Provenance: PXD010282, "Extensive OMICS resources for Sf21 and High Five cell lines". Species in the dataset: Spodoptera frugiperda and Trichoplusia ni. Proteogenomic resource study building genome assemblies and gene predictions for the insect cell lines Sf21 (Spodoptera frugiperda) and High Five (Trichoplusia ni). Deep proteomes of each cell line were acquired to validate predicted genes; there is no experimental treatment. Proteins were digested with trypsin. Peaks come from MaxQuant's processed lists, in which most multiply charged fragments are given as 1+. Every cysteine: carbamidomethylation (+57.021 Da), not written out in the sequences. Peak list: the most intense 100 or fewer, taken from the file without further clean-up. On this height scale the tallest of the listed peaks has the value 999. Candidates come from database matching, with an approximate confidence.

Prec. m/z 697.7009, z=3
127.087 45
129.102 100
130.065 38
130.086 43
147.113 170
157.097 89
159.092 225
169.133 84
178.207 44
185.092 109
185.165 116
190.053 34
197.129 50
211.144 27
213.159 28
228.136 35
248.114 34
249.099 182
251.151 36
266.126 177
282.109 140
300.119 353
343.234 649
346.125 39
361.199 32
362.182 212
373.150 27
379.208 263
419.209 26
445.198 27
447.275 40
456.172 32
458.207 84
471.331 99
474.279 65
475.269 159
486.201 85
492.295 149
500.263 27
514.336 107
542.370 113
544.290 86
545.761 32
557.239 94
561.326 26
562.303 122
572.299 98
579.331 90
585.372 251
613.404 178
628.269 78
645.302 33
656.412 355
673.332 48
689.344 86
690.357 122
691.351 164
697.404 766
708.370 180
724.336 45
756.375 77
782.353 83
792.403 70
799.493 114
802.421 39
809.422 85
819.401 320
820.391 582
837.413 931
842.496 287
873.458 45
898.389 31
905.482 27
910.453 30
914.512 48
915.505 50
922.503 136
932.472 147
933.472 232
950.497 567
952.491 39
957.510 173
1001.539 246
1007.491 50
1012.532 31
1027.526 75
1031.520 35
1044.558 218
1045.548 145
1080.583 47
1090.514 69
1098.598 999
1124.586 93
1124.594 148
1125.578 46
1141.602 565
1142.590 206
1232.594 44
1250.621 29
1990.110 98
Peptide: QHLLSEELPSDWAAK[+43.0058]PVK, probability 0.90
PTMs: carbamylation on K15
Chemical formula: C94H147N25O29
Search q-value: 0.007
Measured neutral mass: 2090.081 Da
Interpreted peaks: 129.102 = y1-H2O; 130.086 = y1-NH3; 147.113 = y1; 157.097 = int(PS-CO); 159.092 = imm. W; 169.133 = int(PV-CO); 185.092 = int(PS); 197.129 = int(PV); 211.144 = int(LP); 248.114 = b2-H2O; 249.099 = b2-NH3; 251.151 = int(HL); 266.126 = b2; 282.109 = int(PSD-H2O); 300.119 = int(PSD); 343.234 = y3; 346.125 = int(SEE); 361.199 = b3-H2O; 362.182 = b3-NH3; 373.150 = int(DWA); 379.208 = b3; 419.209 = b7++; 474.279 = b4-H2O; 475.269 = b4-NH3; 486.201 = int(PSDW); 492.295 = b4; 500.263 = int(WAAK[+43.0058]); 514.336 = y4; 557.239 = int(PSDWA); 562.303 = b5-NH3; 579.331 = b5; 585.372 = y5; 656.412 = y6; 690.357 = b6-H2O; 691.351 = b6-NH3; 708.370 = b6; 809.422 = a7; 819.401 = b7-H2O; 820.391 = b7-NH3; 837.413 = b7; 842.496 = y7; 922.503 = a8; 933.472 = b8-NH3; 950.497 = b8; 957.510 = y8; 1027.526 = y9-NH3; 1044.558 = y9; 1124.586 = y10-NH3; 1141.602 = y10; 1232.594 = b11-NH3